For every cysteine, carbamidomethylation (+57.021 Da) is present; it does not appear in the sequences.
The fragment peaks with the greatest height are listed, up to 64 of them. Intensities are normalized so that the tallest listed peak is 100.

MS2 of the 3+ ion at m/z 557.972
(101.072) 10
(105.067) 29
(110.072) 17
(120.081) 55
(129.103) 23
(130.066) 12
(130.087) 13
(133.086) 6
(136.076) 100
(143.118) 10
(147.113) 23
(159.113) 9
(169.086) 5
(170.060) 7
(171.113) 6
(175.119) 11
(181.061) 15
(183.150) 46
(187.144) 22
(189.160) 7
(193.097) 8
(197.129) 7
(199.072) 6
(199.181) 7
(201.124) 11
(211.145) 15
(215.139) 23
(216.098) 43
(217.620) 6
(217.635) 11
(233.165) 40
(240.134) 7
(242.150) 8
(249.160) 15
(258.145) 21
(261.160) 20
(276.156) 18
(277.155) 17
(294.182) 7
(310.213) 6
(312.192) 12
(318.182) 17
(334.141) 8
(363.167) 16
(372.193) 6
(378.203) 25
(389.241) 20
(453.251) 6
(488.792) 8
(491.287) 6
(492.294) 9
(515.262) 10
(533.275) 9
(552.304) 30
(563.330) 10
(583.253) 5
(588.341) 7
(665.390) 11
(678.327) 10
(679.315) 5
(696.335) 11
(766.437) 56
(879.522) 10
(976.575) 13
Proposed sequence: SQFIGYPITLYLEK (prob. 55%); else SQFLGYPITLYLEK (prob. 45%)
Mass alone cannot separate the I and L versions.
Fragment annotation (first sequence):
147.113: y1
276.156: y2
389.241: y3
552.304: y4
665.390: y5
766.437: y6
879.522: y7
976.575: y8
488.792: y8 2+
216.098: b2
363.167: b3
533.275: b5
696.335: b6
129.103: y1-H2O
130.087: y1-NH3
258.145: y2-H2O
199.072: b2-NH3
515.262: b5-H2O
678.327: b6-H2O
679.315: b6-NH3
143.118: internal-IG-CO
171.113: internal-IG
183.150: internal-PI-CO
187.144: internal-IT-CO
197.129: internal-IT-H2O
211.145: internal-PI
215.139: internal-IT
233.165: internal-FI-CO
249.160: internal-LY-CO
261.160: internal-FI
277.155: internal-LY
294.182: internal-PIT-H2O
312.192: internal-PIT
318.182: internal-FIG
378.203: internal-TLY
491.287: internal-ITLY
588.341: internal-PITLY
101.072: imm(Q)
120.081: imm(F)
136.076: imm(Y)

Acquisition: Sample organism: Homo sapiens. The sample: strain: U2OS; material: cells; treatment: MG132 (proteasome inhibitor); dose: 10 µM; time: 4 h; medium: DMEM with 10% fetal bovine serum; extract: diGly (K-ε-GG) antibody enrichment; fraction: pool P1. Enzymatic digestion was performed using trypsin. Fragmentation by HCD; spectra measured on Q Exactive.